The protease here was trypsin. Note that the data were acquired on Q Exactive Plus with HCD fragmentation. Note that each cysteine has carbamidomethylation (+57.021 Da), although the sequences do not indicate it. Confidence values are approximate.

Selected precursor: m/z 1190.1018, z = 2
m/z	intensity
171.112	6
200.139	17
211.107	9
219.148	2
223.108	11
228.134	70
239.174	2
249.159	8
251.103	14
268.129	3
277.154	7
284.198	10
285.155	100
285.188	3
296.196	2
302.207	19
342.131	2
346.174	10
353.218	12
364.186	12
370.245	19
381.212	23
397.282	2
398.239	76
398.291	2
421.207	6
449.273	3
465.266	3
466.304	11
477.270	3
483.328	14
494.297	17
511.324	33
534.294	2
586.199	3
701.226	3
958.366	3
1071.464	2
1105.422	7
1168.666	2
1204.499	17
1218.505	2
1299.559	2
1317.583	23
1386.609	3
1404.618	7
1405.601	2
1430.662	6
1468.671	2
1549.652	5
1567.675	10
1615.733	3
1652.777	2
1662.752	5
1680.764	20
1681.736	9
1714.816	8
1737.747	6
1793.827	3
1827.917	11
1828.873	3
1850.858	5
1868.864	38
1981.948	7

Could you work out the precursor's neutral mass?
By the relation M = (m/z − 1.00728) × 2, M is 2378.189 Da.

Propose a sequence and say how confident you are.
* NLGILPEDEDDKEFVISYLGL (99%)

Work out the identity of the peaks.
* 171.112 = y2-H2O
* 200.139 = a2
* 211.107 = b2-NH3
* 223.108 = internal SY-CO
* 228.134 = b2
* 249.159 = internal YL-CO
* 251.103 = internal SY
* 268.129 = b3-NH3
* 277.154 = internal YL
* 284.198 = y3-H2O
* 285.155 = b3
* 302.207 = y3
* 342.131 = internal PED
* 346.174 = internal ISY-H2O
* 364.186 = internal ISY
* 370.245 = a4
* 381.212 = b4-NH3
* 397.282 = internal LGIL
* 398.239 = b4
* 421.207 = internal SYLG
* 465.266 = y4
* 477.270 = internal ISYL
* 483.328 = a5
* 494.297 = b5-NH3
* 511.324 = b5
* 534.294 = y5-H2O
* 586.199 = internal PEDED
* 701.226 = internal PEDEDD
* 1168.666 = y10
* 1468.671 = b13
* 1615.733 = b14
* 1714.816 = b15
* 1827.917 = b16
* 1850.858 = y16-H2O
* 1868.864 = y16
* 1981.948 = y17

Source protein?
Immunity protein YezG (yezG, C0H3X4, Bacillus subtilis), residues 131 to 151.

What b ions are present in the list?
b2, b3, b4, b5, b13, b14, b15 and b16.

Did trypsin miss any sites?
1, after K12.